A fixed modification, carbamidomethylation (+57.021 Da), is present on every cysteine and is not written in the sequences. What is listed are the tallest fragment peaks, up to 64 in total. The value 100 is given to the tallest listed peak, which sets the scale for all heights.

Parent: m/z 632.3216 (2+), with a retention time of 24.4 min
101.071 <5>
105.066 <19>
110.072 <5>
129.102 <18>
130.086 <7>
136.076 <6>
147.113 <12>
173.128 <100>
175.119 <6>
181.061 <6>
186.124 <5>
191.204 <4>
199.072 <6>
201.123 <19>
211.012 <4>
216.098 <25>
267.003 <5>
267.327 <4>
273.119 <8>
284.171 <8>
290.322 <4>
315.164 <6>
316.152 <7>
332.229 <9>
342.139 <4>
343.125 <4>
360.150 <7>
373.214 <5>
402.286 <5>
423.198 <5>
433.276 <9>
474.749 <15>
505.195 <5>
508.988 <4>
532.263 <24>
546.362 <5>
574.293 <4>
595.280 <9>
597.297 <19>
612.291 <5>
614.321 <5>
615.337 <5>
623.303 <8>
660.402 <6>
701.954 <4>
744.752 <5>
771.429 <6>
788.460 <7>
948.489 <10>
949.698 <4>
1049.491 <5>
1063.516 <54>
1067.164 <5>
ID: SIDCQNLTGKK
Estimated confidence: very high
Monoisotopic mass: 1262.6289 Da | Error: -0.2 ppm | Matched intensity: 58% | Cleavages seen: 8 of 10 | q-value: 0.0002 | Protein match: Light-independent protochlorophyllide reductase subunit B (chlB, P26238) | Precursor neutral mass: 1262.629 Da | Order not shown by the fragments: S1-I2, G9-K10
Fragment assignments: 101.071 Q immonium, 129.102 y1-H2O, 130.086 y1-NH3, 147.113 y1, 173.128 a2, 186.124 int GK, 201.123 b2, 316.152 b3, 332.229 y3, 433.276 y4, 474.749 y8^2+, 532.263 y9^2+, 546.362 y5, 660.402 y6, 771.429 y7-NH3, 788.460 y7, 948.489 y8, 1063.516 y9

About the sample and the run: The sample comes from Marchantia polymorpha. Sample conditions: run type: fraction series; material: thallus with rhizoids; pooled conditions: Tak-1, Tak-2, Mpfer-1, Mpmri-1; extract: strong cation exchange fractionation; fraction: SCX fraction 7. The protease used was trypsin. Instrument and fragmentation method: Q Exactive Plus, HCD.